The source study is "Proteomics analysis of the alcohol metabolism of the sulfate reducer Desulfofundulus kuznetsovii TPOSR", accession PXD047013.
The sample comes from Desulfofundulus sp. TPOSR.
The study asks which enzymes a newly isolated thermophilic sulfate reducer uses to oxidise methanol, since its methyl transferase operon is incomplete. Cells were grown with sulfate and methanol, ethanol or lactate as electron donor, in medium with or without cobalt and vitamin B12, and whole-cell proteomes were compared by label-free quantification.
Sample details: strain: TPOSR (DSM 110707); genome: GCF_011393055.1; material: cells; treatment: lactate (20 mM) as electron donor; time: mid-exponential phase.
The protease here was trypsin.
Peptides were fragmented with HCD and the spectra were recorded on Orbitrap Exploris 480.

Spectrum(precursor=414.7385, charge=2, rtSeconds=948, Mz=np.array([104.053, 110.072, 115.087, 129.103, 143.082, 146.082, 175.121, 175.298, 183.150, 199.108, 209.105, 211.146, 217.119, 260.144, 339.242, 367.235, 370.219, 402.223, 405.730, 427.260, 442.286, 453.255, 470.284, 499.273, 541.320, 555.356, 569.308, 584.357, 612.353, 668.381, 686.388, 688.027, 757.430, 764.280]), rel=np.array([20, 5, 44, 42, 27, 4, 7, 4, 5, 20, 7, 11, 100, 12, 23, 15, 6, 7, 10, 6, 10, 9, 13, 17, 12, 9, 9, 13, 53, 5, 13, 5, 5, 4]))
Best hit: AAMKPIPT
Confidence: firm, 99%
Precursor mass error: +6.0 ppm
Share of listed intensity explained: 76%
Bond coverage: 6 of 7
Observed mass: 827.462 Da
Peptide ends: one end was not made by the enzyme
Annotated peaks:
104.053: M immonium
115.087: a2
143.082: b2
183.150: internal-PI-28
199.108: y2-18
211.146: internal-PI
217.119: y2
260.144: internal-MK
339.242: internal-KPI
370.219: y7-18^2
402.223: b4
405.730: prec-18^2
427.260: y4
470.284: internal-MKPI
499.273: b5
555.356: y5
584.357: a6
612.353: b6
668.381: y6-18
686.388: y6
757.430: y7